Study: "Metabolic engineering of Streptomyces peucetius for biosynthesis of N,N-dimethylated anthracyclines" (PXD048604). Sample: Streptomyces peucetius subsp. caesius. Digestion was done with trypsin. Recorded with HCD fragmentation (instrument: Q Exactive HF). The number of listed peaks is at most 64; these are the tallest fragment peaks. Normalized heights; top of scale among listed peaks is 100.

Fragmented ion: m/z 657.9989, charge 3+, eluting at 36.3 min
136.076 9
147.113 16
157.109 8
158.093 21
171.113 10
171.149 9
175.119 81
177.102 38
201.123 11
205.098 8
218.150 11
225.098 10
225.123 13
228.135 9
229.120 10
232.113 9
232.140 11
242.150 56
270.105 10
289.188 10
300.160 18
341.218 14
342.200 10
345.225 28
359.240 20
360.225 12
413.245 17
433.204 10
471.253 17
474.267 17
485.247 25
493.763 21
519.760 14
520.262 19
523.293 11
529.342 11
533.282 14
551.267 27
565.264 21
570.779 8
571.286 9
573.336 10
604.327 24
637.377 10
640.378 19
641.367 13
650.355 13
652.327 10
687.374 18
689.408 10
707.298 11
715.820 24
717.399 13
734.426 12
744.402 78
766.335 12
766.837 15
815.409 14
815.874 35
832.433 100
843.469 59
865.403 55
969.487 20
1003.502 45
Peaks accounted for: y1 +R at 175.119 | y2 +G at 232.140 | y3 +L at 345.225 | y4 +E at 474.267 | y5 +V at 573.336 | y6 +N at 687.374 | y7 +G at 744.402 | y8 +V at 843.469 | y9 +C(+57.02) at 1003.502 | y10++ +H at 570.779 | b4 at 533.282 | b5 +A at 604.327 | b6 +I at 717.399 | b7 +D at 832.433 | b8 +H at 969.487 | b8++ at 485.247 | b9++ +C(+57.02) at 565.264 | y1-H2O at 157.109 | y1-NH3 at 158.093 | b7-NH3 at 815.409 | a6 at 689.408 | p-NH3+++ at 652.327 | internal LG at 171.113 | internal ID-CO at 201.123 | internal ID at 229.120 | internal VEL at 342.200 | y10++ 13C at 571.286
Top candidate: RTFQAIDHC(+57.02)VGNVELGR
Conf.: 99%
Molecular formula: C83H134N28O26S; Calculated monoisotopic mass: 1970.9745 Da; Precursor error: +0.2 ppm; Intensity explained: 52%; Species: Streptomyces peucetius; Observed mass: 1970.975 Da